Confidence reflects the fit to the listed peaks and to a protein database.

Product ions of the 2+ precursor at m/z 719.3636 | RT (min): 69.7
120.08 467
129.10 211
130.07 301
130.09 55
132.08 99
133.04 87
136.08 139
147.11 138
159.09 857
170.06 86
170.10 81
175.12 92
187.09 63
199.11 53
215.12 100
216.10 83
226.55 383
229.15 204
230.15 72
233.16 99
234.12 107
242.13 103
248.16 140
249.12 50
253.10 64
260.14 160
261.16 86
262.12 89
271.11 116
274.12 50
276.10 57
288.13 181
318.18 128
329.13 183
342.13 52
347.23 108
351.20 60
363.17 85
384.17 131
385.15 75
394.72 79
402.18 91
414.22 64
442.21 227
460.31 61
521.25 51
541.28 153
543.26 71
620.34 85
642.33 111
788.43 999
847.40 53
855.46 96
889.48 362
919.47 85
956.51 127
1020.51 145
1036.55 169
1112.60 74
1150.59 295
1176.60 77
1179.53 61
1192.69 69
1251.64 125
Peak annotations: 147.11 [y1+ +K]; 248.16 [y2+ +T]; 347.23 [y3+ +V]; 460.31 [y4+ +I]; 620.34 [y5+ +C[Carbamidomethyl]]; 788.43 [y7+ +PA]; 394.72 [y7++]; 889.48 [y8+ +T]; 1036.55 [y9+ +F]; 1150.59 [y10+ +N]; 1251.64 [y11+ +T]; 288.13 [b2+ +WT]; 402.18 [b3+ +N]; 129.10 [y1-H2O+]; 130.09 [y1-NH3+]; 384.17 [b3-H2O+]; 385.15 [b3-NH3+]; 260.14 [a2+]; 199.11 [internal TP]; 216.10 [internal TN]; 234.12 [internal NF-CO]; 249.12 [internal FT]; 262.12 [internal NF]; 274.12 [internal C[Carbamidomethyl]I]; 329.13 [internal PAC[Carbamidomethyl]]; 363.17 [internal TNF]; 442.21 [internal PAC[Carbamidomethyl]I]; 541.28 [internal PAC[Carbamidomethyl]IV]; 120.08 [F immonium]; 133.04 [C(cam) immonium]; 159.09 [W immonium]
Best match: WTNFTPAC[Carbamidomethyl]IVTK (confident, 99%)
Molecular formula: C66H100N16O18S
Mass error: +0.3 ppm
Intensity explained: 63%
Organism: Fervidobacterium pennivorans
Precursor neutral mass: 1436.713 Da
Order taken from the database: P6-A7

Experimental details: The sample derives from Fervidobacterium pennivorans DSM 9078. Conditions of this sample: strain: DSM 9078; genome: CP003260. Digested with trypsin. Instrument used: Orbitrap Exploris 480.